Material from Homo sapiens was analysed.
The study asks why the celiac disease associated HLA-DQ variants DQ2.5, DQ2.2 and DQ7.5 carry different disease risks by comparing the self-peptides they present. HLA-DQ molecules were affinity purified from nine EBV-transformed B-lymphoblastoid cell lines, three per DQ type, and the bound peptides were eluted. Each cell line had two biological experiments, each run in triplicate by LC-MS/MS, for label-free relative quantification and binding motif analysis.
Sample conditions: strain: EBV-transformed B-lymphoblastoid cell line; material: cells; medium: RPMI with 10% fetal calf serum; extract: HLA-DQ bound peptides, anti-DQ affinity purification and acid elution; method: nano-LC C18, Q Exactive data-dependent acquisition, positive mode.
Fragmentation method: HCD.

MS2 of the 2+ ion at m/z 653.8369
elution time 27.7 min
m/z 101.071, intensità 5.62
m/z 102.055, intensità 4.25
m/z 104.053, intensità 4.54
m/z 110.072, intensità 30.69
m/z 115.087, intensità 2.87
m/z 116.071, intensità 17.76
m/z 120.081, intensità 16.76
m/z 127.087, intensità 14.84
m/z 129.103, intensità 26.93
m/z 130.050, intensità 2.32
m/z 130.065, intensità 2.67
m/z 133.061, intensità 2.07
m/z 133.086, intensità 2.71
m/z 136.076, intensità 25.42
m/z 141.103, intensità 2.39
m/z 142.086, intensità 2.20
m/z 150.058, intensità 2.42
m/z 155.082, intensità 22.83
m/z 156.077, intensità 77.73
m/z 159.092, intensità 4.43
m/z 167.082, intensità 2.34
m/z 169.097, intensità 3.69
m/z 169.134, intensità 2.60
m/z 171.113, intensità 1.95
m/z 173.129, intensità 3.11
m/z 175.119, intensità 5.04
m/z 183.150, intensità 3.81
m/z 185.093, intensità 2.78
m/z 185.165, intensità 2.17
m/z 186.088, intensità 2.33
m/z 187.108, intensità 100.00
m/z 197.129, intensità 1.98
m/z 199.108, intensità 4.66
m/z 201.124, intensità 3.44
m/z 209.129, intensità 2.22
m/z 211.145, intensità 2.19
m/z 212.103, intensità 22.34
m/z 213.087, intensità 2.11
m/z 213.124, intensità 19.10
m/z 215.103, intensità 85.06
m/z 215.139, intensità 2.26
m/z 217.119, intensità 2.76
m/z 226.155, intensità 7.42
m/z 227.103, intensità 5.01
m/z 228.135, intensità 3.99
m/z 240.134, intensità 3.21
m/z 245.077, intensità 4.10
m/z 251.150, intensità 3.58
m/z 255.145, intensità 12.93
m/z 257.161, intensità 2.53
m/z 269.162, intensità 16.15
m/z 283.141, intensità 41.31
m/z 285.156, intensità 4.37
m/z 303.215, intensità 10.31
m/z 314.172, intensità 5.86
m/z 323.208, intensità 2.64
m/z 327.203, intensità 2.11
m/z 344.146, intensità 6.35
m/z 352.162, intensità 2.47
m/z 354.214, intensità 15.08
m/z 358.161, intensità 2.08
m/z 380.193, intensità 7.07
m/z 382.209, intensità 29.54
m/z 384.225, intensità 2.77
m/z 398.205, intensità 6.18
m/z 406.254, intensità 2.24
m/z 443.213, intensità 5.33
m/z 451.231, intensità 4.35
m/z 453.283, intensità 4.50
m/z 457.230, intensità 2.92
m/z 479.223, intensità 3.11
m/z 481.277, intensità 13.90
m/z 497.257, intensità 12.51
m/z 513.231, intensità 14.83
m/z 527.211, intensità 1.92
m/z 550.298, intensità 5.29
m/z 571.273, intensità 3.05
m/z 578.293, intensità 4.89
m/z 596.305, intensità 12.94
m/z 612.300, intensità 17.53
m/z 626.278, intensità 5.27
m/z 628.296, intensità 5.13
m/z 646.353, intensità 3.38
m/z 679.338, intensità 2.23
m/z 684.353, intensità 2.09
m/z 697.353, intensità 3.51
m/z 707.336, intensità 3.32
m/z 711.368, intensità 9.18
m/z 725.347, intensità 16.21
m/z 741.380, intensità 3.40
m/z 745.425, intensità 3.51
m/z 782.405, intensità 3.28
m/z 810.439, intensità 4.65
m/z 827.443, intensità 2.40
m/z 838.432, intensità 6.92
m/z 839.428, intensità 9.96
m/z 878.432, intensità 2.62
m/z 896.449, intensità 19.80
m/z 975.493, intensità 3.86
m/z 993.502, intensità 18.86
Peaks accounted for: y1 +H (156.077), y2 +I (269.162), y3 +E (398.205), y4 +D (513.231), y5 +V (612.300), y6 +V (711.368), y7 +A (782.405), y8 +G (839.428), y9 +G (896.449), y10 +P (993.502), y10 2+ (497.257), b2 +DV (215.103), b3 +V (314.172), b7 (596.305), y2-H2O (251.150), y3-H2O (380.193), y9-H2O (878.432), y10-H2O (975.493), b7-H2O (578.293), a2 (187.108), PG-CO internal (127.087), PG internal (155.082), VP-CO internal (169.134), AV internal (171.113), GGA internal (186.088), VP internal (197.129), PGG internal (212.103), GAV internal (228.135), DE internal (245.077), PGGA internal (283.141), GGAV internal (285.156), GAVV internal (327.203), VDE internal (344.146), DEI internal (358.161), PGGAV internal (382.209), VVDE internal (443.213), VDEI internal (457.230), PGGAVV internal (481.277), imm(E) (102.055), imm(H) (110.072)
Top candidate: DVVPGGAVVDEIH (confident, 99%)
Mods: none
Elemental formula: C57H91N15O20
Monoisotopic mass: 1305.6565 Da
Bond coverage: 11 of 12
Species: Homo sapiens
Order taken from the database: D1-V2